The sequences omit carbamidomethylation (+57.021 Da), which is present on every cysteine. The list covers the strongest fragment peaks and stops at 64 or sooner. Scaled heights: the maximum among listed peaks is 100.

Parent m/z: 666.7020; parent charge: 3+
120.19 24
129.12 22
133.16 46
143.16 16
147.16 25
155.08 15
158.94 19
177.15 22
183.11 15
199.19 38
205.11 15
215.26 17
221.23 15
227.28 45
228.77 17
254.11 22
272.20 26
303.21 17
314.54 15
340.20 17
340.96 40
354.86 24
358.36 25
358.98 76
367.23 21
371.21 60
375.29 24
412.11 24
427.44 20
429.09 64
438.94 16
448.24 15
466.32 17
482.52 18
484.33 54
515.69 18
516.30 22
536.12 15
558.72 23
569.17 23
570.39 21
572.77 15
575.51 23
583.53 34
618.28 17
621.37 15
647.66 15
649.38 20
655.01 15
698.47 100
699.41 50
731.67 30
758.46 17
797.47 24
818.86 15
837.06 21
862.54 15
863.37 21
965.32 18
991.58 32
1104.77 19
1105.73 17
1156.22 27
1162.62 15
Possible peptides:
  AAVGLMLTGLGGCVDVIVPR [near certain]
Calculated monoisotopic mass: 1997.0802 Da | Matched intensity: 24% | Bonds covered: 8 of 19 | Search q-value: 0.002 | Taxon: Methylorubrum extorquens | Measured neutral mass: 1997.084 Da | Order not fixed by the main ion series: V3-T8, G9-C13, P19-R20
Annotated peaks: 698.47 is y(6), 371.21 is y(3), 484.33 is y(4), 699.41 is y(6) isotope, 583.53 is y(5), 272.20 is y(2), 797.47 is y(7), 466.32 is y(4)-H2O, 143.16 is b(2), 621.37 is y(12)²⁺

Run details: Derived from Methylorubrum extorquens PA1. The sample: strain: PA1; material: bacterial cells. Proteins were cut into peptides with trypsin. The measurements used Orbitrap Fusion as the mass spectrometer and HCD for fragmentation. Fragment tolerance: 0.5 m/z.